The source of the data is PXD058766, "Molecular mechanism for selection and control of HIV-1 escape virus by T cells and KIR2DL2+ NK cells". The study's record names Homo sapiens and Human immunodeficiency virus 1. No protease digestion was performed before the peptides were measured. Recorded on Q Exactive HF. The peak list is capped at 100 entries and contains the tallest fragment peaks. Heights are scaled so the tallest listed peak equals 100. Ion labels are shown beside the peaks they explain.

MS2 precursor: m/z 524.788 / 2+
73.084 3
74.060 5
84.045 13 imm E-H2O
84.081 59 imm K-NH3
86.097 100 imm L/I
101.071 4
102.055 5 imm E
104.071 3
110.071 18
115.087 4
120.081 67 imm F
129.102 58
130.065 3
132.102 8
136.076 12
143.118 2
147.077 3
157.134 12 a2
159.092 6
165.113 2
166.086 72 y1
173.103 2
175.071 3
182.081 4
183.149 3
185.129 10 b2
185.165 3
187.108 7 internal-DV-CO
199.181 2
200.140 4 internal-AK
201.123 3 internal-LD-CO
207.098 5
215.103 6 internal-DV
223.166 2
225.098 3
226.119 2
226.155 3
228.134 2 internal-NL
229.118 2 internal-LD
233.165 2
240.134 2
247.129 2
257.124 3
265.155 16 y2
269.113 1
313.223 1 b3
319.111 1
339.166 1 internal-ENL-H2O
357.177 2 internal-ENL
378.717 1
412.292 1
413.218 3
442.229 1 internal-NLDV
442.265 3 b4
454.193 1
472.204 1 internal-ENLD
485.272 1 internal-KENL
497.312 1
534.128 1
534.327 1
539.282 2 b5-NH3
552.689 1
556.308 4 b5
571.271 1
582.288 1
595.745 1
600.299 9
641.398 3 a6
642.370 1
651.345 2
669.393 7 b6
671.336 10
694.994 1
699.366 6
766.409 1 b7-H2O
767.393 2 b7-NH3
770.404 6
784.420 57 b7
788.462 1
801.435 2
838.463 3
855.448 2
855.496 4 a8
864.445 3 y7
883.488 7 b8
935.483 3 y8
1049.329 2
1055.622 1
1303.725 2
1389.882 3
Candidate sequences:
1. IAKENLDVF 99%
Modified residues: none
Formula: C48H77N11O15
Intensity explained: 66%
Backbone bonds with an ion: 8 of 8
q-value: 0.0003
Protein's organism: Homo sapiens
Measured neutral mass: 1047.561 Da
Residues whose order the peaks leave open: none